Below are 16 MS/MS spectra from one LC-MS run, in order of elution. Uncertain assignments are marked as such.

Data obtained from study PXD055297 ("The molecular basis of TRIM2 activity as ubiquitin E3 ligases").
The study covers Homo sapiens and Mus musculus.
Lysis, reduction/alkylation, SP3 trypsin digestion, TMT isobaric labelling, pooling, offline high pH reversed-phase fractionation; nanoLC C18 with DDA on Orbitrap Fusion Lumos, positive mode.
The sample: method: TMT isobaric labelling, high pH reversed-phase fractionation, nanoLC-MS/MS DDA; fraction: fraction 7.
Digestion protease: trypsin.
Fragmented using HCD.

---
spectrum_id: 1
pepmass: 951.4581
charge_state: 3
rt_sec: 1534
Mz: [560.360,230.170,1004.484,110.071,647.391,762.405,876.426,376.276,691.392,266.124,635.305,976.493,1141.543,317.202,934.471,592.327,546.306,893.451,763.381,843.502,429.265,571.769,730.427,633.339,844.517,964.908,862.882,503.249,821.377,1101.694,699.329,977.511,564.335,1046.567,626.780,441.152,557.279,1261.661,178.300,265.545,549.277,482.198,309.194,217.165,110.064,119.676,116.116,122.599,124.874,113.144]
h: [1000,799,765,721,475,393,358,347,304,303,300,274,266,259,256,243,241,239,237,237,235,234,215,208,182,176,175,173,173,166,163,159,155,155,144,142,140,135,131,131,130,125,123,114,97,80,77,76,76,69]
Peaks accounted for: 376.276 (y1 +K(+229.16)), 560.360 (y3 +PS), 647.391 (y4 +S), 317.202 (b1 +(+229.16)-S), 546.306 (b3 +TQ), 633.339 (b4 +S), 876.426 (b6 +EN), 1004.484 (b7 +Q), 1141.543 (b8 +H), 635.305 (b9(2+) +Q), 699.329 (b11(2+) +GA), 730.427 (y5-64), 862.882 (b14-17(2+)), 976.493 (a7), 266.124 (QH internal), 110.071 (H immonium), 230.170 (tag ion)
Suggested sequence: (+229.16)-STQSENQHQGAQDTSDLM(+15.99)SPSK(+229.16) via the M+2 peak
Estimated probability: 0.98
Could also be: none in contention
Chemical formula: C109[13C]8H190N32[15N]2O46S
Intensity explained: 55%
Backbone bonds with an ion: 11 of 21

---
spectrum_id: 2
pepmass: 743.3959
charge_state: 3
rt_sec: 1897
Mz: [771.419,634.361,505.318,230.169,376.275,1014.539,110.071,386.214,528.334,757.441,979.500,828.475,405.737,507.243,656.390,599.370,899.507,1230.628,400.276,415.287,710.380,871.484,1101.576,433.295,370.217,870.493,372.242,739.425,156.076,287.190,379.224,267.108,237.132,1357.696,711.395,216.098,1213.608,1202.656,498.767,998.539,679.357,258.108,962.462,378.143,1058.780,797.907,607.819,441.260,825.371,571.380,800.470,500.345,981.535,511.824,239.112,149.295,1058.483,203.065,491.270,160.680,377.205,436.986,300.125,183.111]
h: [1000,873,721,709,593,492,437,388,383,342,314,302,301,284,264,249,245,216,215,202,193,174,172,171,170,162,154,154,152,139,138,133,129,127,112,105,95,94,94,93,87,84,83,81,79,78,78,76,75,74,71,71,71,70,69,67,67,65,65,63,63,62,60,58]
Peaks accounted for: 376.275 (y1 +K(+229.16)), 505.318 (y2 +E), 634.361 (y3 +E), 771.419 (y4 +H), 386.214 (y4(2+)), 870.493 (y5 +V), 998.539 (y6 +Q), 287.190 (b1 +(+229.16)-G), 400.276 (b2 +L), 528.334 (b3 +Q), 599.370 (b4 +A), 656.390 (b5 +G), 757.441 (b6 +T), 828.475 (b7 +A), 899.507 (b8 +A), 1014.539 (b9 +D), 1101.576 (b10 +S), 1357.696 (b12 +QQ), 377.205 (y4-18(2+)), 491.270 (y6-17(2+)), 739.425 (b6-18), 500.345 (a3), 571.380 (a4), 203.065 (DS internal), 216.098 (SQ internal), 237.132 (VH internal), 239.112 (HE-28 internal), 258.108 (AAD internal), 267.108 (HE internal), 110.071 (H immonium), 230.169 (tag ion)
Suggested sequence: (+229.16)-GLQAGTAADSQQVHEEK(+229.16) via the M+1 peak
Estimated probability: 0.99
Could also be: none in contention
Chemical formula: C88[13C]8H157N25[15N]2O33
Intensity explained: 69%
Backbone bonds with an ion: 16 of 16

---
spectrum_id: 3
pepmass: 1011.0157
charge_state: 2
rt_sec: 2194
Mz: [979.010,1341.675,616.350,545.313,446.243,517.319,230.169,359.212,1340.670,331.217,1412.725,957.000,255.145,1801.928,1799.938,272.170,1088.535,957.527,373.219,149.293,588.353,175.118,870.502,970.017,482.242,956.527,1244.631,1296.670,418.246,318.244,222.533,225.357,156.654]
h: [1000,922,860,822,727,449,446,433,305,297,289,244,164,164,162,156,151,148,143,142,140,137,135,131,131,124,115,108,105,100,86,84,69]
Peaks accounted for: 175.118 (y1 +R), 272.170 (y2 +P), 373.219 (y3 +T), 359.212 (b1 +(+229.16)-E), 446.243 (b2 +S), 545.313 (b3 +V), 616.350 (b4 +A), 956.527 (b8), 255.145 (y2-17), 1340.670 (y14-64), 331.217 (a1), 418.246 (a2), 517.319 (a3), 588.353 (a4), 230.169 (tag ion), 957.527 (b8 13C), 1341.675 (y14-64 13C)
Suggested sequence: (+229.16)-ESVAPGVSPTSASM(+15.99)TTPR via the M+1 peak
Estimated probability: 0.70
Could also be: (+229.16)-ESVAPGVSP(+15.99)TSASMTTPR via the M+1 peak, probability 0.10; (+229.16)-ESVAP(+15.99)GVSPTSASMTTPR via the M+1 peak, probability 0.05
The site of the modification is ambiguous.

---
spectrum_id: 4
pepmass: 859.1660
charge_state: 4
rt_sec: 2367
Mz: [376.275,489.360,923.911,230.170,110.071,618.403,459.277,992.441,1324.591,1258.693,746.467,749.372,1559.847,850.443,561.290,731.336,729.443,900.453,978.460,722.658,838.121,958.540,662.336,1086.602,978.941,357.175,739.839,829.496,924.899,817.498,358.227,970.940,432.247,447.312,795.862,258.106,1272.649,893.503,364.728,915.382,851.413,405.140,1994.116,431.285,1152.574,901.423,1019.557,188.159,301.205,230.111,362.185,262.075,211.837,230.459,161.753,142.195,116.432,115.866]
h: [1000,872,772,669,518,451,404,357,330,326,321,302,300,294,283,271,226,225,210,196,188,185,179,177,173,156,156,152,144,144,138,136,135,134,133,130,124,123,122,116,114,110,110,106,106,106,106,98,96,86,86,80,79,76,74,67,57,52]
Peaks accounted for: 376.275 (y1 +K(+229.16)), 489.360 (y2 +L), 618.403 (y3 +E), 746.467 (y4 +Q), 893.503 (y5 +M(+15.99)), 301.205 (b1 +(+229.16)-A), 432.247 (b2 +M), 561.290 (b3 +E), 662.336 (b4 +T), 749.372 (b5 +S), 978.460 (b7 +TQ), 1324.591 (b11), 731.336 (b12(2+) +H), 923.911 (b15(2+) +QEQ), 992.441 (b16(2+) +H), 729.443 (y4-17), 364.728 (y4-18(2+)), 829.496 (y5-64), 958.540 (y6-64), 1086.602 (y7-64), 915.382 (b15-17(2+)), 258.106 (QE internal), 357.175 (VQE internal), 110.071 (H immonium), 230.170 (tag ion)
Suggested sequence: (+229.16)-AMETSTQSSGDHQEQHISVQEM(+15.99)QELK(+229.16) via the M+1 peak
Estimated probability: 0.99
Could also be: none in contention
Chemical formula: C135[13C]8H232N38[15N]2O53S2
Intensity explained: 63%
Backbone bonds with an ion: 15 of 25

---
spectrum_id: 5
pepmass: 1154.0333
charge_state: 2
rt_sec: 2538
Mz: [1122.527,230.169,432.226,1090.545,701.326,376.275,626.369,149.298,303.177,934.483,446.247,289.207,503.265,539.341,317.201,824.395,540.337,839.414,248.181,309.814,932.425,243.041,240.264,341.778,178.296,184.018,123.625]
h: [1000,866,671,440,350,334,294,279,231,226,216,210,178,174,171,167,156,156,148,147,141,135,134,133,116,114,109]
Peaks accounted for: 376.275 (y1 +K(+229.16)), 539.341 (y2 +Y), 626.369 (y3 +S), 317.201 (b1 +(+229.16)-S), 432.226 (b2 +D), 503.265 (b3 +A), 701.326 (b5-64), 289.207 (a1), 230.169 (tag ion)
Suggested sequence: (+229.16)-SDAM(+15.99)DTESQYSGYSYK(+229.16) via the M+1 peak
Estimated probability: 0.80
Could also be: something unlisted, probability 0.20

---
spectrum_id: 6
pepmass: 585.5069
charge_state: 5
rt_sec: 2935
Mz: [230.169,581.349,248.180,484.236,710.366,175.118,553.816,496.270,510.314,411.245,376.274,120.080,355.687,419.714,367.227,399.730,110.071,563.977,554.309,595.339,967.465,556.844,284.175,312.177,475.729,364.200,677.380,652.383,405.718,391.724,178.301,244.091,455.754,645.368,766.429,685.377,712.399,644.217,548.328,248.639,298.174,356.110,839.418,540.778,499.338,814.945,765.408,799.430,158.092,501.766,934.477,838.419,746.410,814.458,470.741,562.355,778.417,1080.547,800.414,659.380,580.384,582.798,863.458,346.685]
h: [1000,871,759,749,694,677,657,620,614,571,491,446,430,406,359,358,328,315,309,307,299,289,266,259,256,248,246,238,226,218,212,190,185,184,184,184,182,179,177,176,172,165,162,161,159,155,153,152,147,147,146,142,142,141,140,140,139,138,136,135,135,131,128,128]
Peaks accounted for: 175.118 (y1 +R), 312.177 (y2 +H), 411.245 (y3 +V), 510.314 (y4 +V), 581.349 (y5 +A), 652.383 (y6 +A), 766.429 (y7 +N), 712.399 (y11(2+)), 367.227 (b1 +(+229.16)-H), 496.270 (b2 +E), 248.639 (b2(2+)), 595.339 (b3 +V), 298.174 (b3(2+)), 710.366 (b4 +D), 355.687 (b4(2+)), 838.419 (b5 +Q), 419.714 (b5(2+)), 967.465 (b6 +E), 484.236 (b6(2+)), 1080.547 (b7 +L), 540.778 (b7(2+)), 158.092 (y1-17), 934.477 (y9-17), 244.091 (DQ internal), 562.355 (GFK(+229.16) internal), 677.380 (DGFK(+229.16) internal), 110.071 (H immonium), 120.080 (F immonium), 230.169 (tag ion)
Suggested sequence: (+229.16)-HEVDQELTDGFK(+229.16)N(+0.98)GQNAAVVHR
Estimated probability: 0.80
Could also be: (+229.16)-HEVDQELTDGFK(+229.16)NGQ(+0.98)NAAVVHR, probability 0.05

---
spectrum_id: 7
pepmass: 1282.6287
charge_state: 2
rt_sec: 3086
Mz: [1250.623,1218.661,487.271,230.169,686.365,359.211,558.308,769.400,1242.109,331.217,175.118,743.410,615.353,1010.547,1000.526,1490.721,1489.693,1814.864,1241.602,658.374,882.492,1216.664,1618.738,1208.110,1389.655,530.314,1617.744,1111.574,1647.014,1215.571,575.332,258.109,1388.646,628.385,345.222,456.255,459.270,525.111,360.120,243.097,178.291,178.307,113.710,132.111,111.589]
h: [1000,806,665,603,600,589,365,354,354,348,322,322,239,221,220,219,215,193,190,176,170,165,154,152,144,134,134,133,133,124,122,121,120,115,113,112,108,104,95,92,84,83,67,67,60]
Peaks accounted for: 175.118 (y1 +R), 345.222 (y3 +GL), 615.353 (y6 +AAQ), 743.410 (y7 +Q), 1000.526 (y9 +QE), 1388.646 (y12 +MQE), 1489.693 (y13 +T), 1617.744 (y14 +Q), 359.211 (b1 +(+229.16)-E), 487.271 (b2 +Q), 558.308 (b3 +A), 686.365 (b4 +Q), 456.255 (y4-17), 769.400 (b5-64), 1010.547 (b7-64), 331.217 (a1), 459.270 (a2), 530.314 (a3), 258.109 (QE internal), 230.169 (tag ion), 1389.655 (y12 13C), 1618.738 (y14 13C)
Suggested sequence: (+229.16)-EQAQM(+15.99)LQTMQEQEQAAQGLR via the M+1 peak
Estimated probability: 0.99
Could also be: none in contention
Chemical formula: C101[13C]4H176N31[15N]O38S2
Intensity explained: 57%
Backbone bonds with an ion: 12 of 19

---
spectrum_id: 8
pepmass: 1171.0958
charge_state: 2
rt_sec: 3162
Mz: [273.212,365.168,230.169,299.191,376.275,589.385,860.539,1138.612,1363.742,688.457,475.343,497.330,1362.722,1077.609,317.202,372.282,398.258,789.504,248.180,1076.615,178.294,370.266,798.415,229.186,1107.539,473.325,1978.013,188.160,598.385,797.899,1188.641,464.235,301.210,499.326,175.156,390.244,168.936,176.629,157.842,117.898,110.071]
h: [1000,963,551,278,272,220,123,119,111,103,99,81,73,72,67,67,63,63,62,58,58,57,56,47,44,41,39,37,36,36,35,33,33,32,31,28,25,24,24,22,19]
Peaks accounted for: 376.275 (y1 +K(+229.16)), 475.343 (y2 +V), 589.385 (y3 +N), 688.457 (y4 +V), 789.504 (y5 +T), 860.539 (y6 +A), 1076.615 (y8 +SE), 1188.641 (y9-17), 230.169 (tag ion), 1077.609 (y8 13C)
Suggested sequence: (+229.16)-C(+57.02)VVTGEDGSESEATVNVK(+229.16) via the M+2 peak
Estimated probability: 0.90
Could also be: none in contention
Chemical formula: C91[13C]8H165N23[15N]2O37S
Intensity explained: 31%
Backbone bonds with an ion: 7 of 17

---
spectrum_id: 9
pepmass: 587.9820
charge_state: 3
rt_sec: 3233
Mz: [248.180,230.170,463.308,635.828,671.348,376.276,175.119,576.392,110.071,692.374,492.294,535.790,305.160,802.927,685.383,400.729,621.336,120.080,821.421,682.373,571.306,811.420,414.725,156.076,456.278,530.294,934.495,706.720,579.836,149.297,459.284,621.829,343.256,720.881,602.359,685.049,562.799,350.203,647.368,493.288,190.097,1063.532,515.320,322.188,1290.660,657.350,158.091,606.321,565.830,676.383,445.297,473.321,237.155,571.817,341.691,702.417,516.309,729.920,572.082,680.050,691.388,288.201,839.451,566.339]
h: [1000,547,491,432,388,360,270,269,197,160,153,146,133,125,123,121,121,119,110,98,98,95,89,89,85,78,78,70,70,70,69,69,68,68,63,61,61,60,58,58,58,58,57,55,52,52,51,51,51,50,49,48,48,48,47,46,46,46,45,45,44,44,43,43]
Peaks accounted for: 175.119 (y1 +R), 322.188 (y2 +F), 492.294 (y4 +AV), 621.336 (y5 +E), 692.374 (y6 +A), 821.421 (y7 +E), 934.495 (y8 +L), 1063.532 (y9 +E), 237.155 (b2(2+) +(+229.16)-SR), 350.203 (b4(2+) +PE), 414.725 (b5(2+) +E), 535.790 (b7(2+) +LE), 571.306 (b8(2+) +A), 635.828 (b9(2+) +E), 671.348 (b10(2+) +A), 720.881 (b11(2+) +V), 158.091 (y1-17), 305.160 (y2-17), 456.278 (b2-17), 682.373 (b4-17), 341.691 (b4-17(2+)), 811.420 (b5-17), 562.799 (b8-17(2+)), 120.080 (F immonium), 230.170 (tag ion)
Suggested sequence: (+229.16)-SRPEELEAEAVFR
Estimated probability: 0.99
Could also be: none in contention
Chemical formula: C74[13C]4H125N20[15N]O25
Intensity explained: 45%
Backbone bonds with an ion: 10 of 12

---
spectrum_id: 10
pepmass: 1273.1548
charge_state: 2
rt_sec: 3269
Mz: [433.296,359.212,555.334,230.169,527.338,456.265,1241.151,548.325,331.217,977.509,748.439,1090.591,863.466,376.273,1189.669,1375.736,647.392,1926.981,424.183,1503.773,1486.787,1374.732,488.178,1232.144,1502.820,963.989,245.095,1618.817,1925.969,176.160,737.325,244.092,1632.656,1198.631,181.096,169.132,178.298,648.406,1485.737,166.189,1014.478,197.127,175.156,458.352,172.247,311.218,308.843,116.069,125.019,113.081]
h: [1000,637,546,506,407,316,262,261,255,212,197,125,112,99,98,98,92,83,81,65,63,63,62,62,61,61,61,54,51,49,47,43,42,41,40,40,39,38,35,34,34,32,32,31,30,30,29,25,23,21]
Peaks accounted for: 376.273 (y1 +K(+229.16)), 433.296 (y2 +G), 548.325 (y3 +D), 647.392 (y4 +V), 748.439 (y5 +T), 863.466 (y6 +D), 977.509 (y7 +N), 1090.591 (y8 +L), 1189.669 (y9 +V), 1374.732 (y11 +GQ), 359.212 (b1 +(+229.16)-E), 456.265 (b2 +P), 555.334 (b3 +V), 1925.969 (y16-64), 331.217 (a1), 527.338 (a3), 169.132 (PV-28 internal), 197.127 (PV internal), 244.092 (QD internal), 245.095 (PM(+15.99) internal), 488.178 (PM(+15.99)QD internal), 230.169 (tag ion), 1375.736 (y11 13C), 1926.981 (y16-64 13C)
Suggested sequence: (+229.16)-EPVPM(+15.99)QDQGQVLNDTVDGK(+229.16) via the M+1 peak
Estimated probability: 0.90
Could also be: (+229.16)-EPVP(+15.99)MQDQGQVLNDTVDGK(+229.16) via the M+1 peak, probability 0.05
The site of the modification is ambiguous.
Chemical formula: C102[13C]8H180N26[15N]2O38S
Intensity explained: 80%
Backbone bonds with an ion: 13 of 18

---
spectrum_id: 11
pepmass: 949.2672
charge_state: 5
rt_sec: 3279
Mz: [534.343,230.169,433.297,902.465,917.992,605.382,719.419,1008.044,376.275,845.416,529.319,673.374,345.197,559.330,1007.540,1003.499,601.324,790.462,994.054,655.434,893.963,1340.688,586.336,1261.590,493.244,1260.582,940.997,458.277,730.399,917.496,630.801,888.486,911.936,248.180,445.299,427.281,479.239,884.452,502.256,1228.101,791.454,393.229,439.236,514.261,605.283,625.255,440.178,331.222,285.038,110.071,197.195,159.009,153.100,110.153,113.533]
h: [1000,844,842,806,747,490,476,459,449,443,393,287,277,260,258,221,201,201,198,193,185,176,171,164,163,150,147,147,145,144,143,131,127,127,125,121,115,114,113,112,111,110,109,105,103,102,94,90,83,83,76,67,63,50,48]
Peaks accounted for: 376.275 (y1 +K(+229.16)), 433.297 (y2 +G), 534.343 (y3 +T), 605.382 (y4 +A), 719.419 (y5 +N), 790.462 (y6 +A), 345.197 (b1 +(+229.16)-D), 458.277 (b2 +I), 529.319 (b3 +A), 586.336 (b4 +G), 673.374 (b5 +S), 730.399 (b6 +G), 845.416 (b7 +D), 1003.499 (b9 +GT), 1260.582 (b11 +QE), 902.465 (b14(2+) +VSK(+229.16)), 1007.540 (b16(2+) +PL), 893.963 (b14-17(2+)), 445.299 (SK(+229.16) internal), 655.434 (SK(+229.16)PL internal), 110.071 (H immonium), 230.169 (tag ion), 1008.044 (b16(2+) 13C), 1261.590 (b11 13C)
Suggested sequence: (+229.16)-DIAGSGDGTQEVSK(+229.16)PLPSEGSLAEADHTAHEEM(+15.99)EANATGK(+229.16) via the M+2 peak
Estimated probability: 0.80
Could also be: (+229.16)-DIAGSGDGTQEVSK(+229.16)PLP(+15.99)SEGSLAEADHTAHEEMEANATGK(+229.16) via the M+2 peak, probability 0.05; something unlisted, probability 0.15
The site of the modification is ambiguous.

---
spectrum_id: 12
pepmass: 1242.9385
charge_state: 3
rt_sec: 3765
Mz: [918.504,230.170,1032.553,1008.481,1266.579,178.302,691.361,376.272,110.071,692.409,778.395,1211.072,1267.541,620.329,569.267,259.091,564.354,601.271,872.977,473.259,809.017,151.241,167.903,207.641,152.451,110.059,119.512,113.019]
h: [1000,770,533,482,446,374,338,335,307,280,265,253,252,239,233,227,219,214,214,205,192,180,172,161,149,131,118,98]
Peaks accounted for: 376.272 (y1 +K(+229.16)), 564.354 (y3 +TS), 692.409 (y4 +Q), 918.504 (y6 +PE), 1032.553 (y7 +N), 473.259 (b2 +(+229.16)-EN), 620.329 (b3 +F), 691.361 (b4 +A), 778.395 (b5 +S), 1008.481 (b7 +TE), 1266.579 (b9 +EE), 259.091 (EE internal), 110.071 (H immonium), 230.170 (tag ion)
Suggested sequence: (+229.16)-ENFASTEEESSNESLLVHSSSSLNPEQTSK(+229.16) via the M+1 peak
Estimated probability: 0.90
Could also be: none in contention
Chemical formula: C150[13C]8H251N39[15N]2O62
Intensity explained: 67%
Backbone bonds with an ion: 11 of 29

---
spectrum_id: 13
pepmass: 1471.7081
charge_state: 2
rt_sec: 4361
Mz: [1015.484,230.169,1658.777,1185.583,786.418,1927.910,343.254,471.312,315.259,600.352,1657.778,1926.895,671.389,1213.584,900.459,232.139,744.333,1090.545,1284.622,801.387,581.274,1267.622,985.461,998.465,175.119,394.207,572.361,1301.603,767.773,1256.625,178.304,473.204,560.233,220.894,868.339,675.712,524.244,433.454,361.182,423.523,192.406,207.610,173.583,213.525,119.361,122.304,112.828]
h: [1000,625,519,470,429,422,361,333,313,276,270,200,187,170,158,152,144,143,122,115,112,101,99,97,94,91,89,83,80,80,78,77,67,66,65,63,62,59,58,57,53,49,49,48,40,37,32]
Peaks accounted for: 175.119 (y1 +R), 232.139 (y2 +G), 361.182 (y3 +E), 524.244 (y4 +Y), 744.333 (y6 +YG), 985.461 (y8 +QI), 1185.583 (y10 +SI), 1657.778 (y14), 343.254 (b1 +(+229.16)-I), 471.312 (b2 +Q), 600.352 (b3 +E), 671.389 (b4 +A), 786.418 (b5 +D), 900.459 (b6 +N), 1015.484 (b7 +D), 1213.584 (b9 +PT), 1284.622 (b10 +A), 998.465 (b7-17), 315.259 (a1), 572.361 (a3), 1256.625 (a10), 473.204 (PPYD internal), 560.233 (PPYDS internal), 230.169 (tag ion), 1658.777 (y14 13C)
Suggested sequence: (+229.16)-IQEADNDPTAPPYDSIQIYGYEGR via the M+1 peak
Estimated probability: 0.99
Could also be: none in contention
Chemical formula: C127[13C]4H194N31[15N]O45
Intensity explained: 75%
Backbone bonds with an ion: 16 of 23

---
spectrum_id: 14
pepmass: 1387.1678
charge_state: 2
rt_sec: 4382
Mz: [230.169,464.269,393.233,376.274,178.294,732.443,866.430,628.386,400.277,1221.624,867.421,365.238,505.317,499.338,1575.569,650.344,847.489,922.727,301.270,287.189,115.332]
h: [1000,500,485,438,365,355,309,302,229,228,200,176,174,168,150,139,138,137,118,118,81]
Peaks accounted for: 376.274 (y1 +K(+229.16)), 505.317 (y2 +E), 732.443 (y4 +NL), 393.233 (b1 +(+229.16)-Y), 464.269 (b2 +A), 650.344 (b3 +W), 866.430 (b5 +TD), 365.238 (a1), 230.169 (tag ion)
Suggested sequence: (+229.16)-YAWTDEEEDANSLTADNLEK(+229.16) via the M+1 peak
Estimated probability: 0.90
Could also be: none in contention
Chemical formula: C114[13C]8H184N26[15N]2O45
Intensity explained: 62%
Backbone bonds with an ion: 7 of 19

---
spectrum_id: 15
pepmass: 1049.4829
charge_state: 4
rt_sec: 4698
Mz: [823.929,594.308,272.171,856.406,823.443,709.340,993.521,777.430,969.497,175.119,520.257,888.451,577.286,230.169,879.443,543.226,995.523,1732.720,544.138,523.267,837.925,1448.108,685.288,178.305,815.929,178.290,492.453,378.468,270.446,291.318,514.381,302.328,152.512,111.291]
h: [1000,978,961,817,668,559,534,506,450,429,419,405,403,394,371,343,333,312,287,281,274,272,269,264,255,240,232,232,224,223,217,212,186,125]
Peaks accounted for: 175.119 (y1 +R), 272.171 (y2 +P), 523.267 (y4 +NH), 594.308 (y5 +A), 709.340 (y6 +D), 856.406 (y7 +F), 969.497 (y8 +L), 777.430 (b5), 577.286 (y5-17), 230.169 (tag ion)
Suggested sequence: (+229.16)-YGVLDTNIENM(+15.99)ELTPLEQDDEDDDNTLFDANHPR via the M+1 peak
Estimated probability: 0.30
Could also be: (+229.16)-YGVLDTN(+0.98)IENM(+15.99)ELTPLEQDDEDDDNTLFDANHPR, probability 0.20; something unlisted, probability 0.50
A deamidated peptide is hard to tell from a heavier isotope of the unmodified one.

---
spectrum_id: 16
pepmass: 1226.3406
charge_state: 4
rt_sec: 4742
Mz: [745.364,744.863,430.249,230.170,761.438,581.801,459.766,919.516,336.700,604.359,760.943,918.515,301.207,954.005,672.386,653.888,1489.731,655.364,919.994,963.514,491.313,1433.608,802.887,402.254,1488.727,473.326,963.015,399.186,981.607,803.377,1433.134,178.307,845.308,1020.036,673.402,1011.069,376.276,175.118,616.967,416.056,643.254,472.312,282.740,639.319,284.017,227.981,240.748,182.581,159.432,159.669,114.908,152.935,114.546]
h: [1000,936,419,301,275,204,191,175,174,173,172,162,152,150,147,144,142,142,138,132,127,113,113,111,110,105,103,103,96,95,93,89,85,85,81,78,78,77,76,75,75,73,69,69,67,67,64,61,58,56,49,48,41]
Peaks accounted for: 175.118 (y1 +R), 672.386 (y5), 336.700 (y5(2+)), 918.515 (y7 +FV), 459.766 (y7(2+)), 581.801 (y9(2+) +ED), 639.319 (y10(2+) +D), 1488.727 (y12 +PN), 744.863 (y12(2+)), 301.207 (b1 +(+229.16)-A), 430.249 (b2 +E), 981.607 (b5 +PPK(+229.16)), 491.313 (b5(2+)), 604.359 (b7(2+) +PE), 653.888 (b8(2+) +V), 760.943 (b10(2+) +VD), 919.516 (b13(2+) +STE), 963.015 (b14(2+) +S), 655.364 (y5-17), 954.005 (b14-18(2+)), 402.254 (a2), 399.186 (PVSD internal), 643.254 (PVSDED internal), 230.170 (tag ion), 745.364 (y12(2+) 13C), 761.438 (b10(2+) 13C), 963.514 (b14(2+) 13C), 1489.731 (y12 13C)
Suggested sequence: (+229.16)-AEPPK(+229.16)PEVVDSTESIPVSDEDSDAMVDDPNDEDFVPFRPR via the M+1 peak
Estimated probability: 0.90
Could also be: none in contention
Chemical formula: C206[13C]8H328N50[15N]2O77S
Intensity explained: 76%
Backbone bonds with an ion: 14 of 39